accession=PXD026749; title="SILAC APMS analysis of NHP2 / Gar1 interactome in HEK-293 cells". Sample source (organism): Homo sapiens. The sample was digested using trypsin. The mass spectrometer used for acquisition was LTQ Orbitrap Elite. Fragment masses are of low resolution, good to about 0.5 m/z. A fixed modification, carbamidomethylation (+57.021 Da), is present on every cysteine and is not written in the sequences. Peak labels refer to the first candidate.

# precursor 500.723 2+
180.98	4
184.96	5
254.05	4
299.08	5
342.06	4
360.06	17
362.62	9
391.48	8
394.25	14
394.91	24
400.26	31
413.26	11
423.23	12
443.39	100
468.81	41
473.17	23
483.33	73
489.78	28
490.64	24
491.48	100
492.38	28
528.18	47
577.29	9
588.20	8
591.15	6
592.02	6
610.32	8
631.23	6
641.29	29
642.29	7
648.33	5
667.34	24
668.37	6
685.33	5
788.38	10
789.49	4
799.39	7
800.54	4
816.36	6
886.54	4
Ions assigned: 443.39 y7^2+ | 491.48 parent-H2O^2+ | 528.18 y4 | 641.29 y5 | 394.91 y6^2+ | 473.17 b4 | 360.06 b3 | 413.26 y3 | 788.38 y6 | 588.20 b5 | 642.29 y5 iso1 | 799.39 b7-NH3 | 816.36 b7 | 685.33 b6-NH3 | 299.08 y2 | 800.54 b7-NH3 iso1 | 789.49 y6 iso1 | 342.06 b3-H2O
Possible peptides:
1. DPM[Oxidation]IDNNR[Label:13C(6)15N(4)] [0.99]
PTMs: oxidation on M3 and a heavy SILAC label on R8; Molecular formula: C32[13C]6H63N9[15N]4O16S; Theoretical neutral mass: 999.4319 Da; Backbone bonds with an ion: 7 of 7; Protein: Protein arginine N-methyltransferase 5 (PRMT5, O14744); Order not shown by the fragments: none